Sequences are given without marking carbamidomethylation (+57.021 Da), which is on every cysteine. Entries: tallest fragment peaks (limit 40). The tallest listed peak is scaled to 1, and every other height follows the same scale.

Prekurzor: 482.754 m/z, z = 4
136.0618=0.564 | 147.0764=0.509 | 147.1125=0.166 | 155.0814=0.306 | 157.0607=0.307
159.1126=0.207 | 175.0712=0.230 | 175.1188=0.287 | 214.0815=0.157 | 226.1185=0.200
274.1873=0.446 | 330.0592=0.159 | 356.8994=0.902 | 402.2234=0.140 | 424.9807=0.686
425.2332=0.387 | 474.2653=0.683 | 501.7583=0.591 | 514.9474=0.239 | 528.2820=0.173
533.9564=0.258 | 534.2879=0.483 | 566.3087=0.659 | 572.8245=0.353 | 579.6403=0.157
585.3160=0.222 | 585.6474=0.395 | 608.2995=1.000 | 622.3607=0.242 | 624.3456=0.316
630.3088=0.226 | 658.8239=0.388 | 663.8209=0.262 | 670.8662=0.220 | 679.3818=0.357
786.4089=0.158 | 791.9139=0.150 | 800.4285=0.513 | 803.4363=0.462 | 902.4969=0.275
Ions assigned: 147.0764 a2, 155.0814 internal-GP, 157.0607 b2-18, 175.0712 b2, 175.1188 y1, 214.0815 b3-18, 274.1873 y2, 402.2234 y7(2+), 424.9807 y16(4+), 425.2332 y16(4+) M+1, 474.2653 y4, 514.9474 y14(3+), 533.9564 y15(3+), 534.2879 y15(3+) M+1, 566.3087 y16(3+), 572.8245 y10(2+), 585.3160 y17(3+), 585.6474 y17(3+) M+1, 622.3607 y11(2+), 663.8209 b14(2+), 670.8662 y12-17(2+), 679.3818 y12(2+), 786.4089 y7-17, 791.9139 y15-17(2+), 800.4285 y15(2+), 803.4363 y7, 902.4969 y8
Call: SSGPGGQNVNKVNSKAEVR (confident, 99%)
Mods: none; Theoretical neutral mass: 1926.9872 Da; Explained intensity: 65%; Bonds covered: 13 of 18

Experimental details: The study's record names Homo sapiens and Mus musculus. Cleavage enzyme: trypsin. Tandem mass spectra were obtained on Q Exactive.